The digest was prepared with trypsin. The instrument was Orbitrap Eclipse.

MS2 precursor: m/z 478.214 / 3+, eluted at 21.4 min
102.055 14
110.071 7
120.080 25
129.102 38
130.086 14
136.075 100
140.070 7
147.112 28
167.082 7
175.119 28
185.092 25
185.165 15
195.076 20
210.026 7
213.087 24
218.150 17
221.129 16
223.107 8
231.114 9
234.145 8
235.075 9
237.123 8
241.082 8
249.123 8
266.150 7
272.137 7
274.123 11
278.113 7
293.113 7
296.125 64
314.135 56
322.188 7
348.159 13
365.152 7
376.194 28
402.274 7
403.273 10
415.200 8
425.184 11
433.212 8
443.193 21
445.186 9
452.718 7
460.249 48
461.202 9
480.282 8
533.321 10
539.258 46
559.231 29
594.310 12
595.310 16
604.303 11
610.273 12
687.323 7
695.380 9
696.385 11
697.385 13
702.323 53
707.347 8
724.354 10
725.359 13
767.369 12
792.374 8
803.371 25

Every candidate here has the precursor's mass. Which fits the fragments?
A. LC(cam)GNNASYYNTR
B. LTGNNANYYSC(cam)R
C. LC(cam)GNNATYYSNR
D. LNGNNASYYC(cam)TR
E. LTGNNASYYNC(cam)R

Option C, LC(cam)GNNATYYSNR.

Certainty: high
Interpreted peaks:
imm Y	136.08
y(5)	702.32
y(4)	539.26
b(5)	559.23
y(3)	376.19
y(1)	175.12
y(6)	803.37
b(2)	274.12
b(4)	445.19
y(2)-NH3	272.14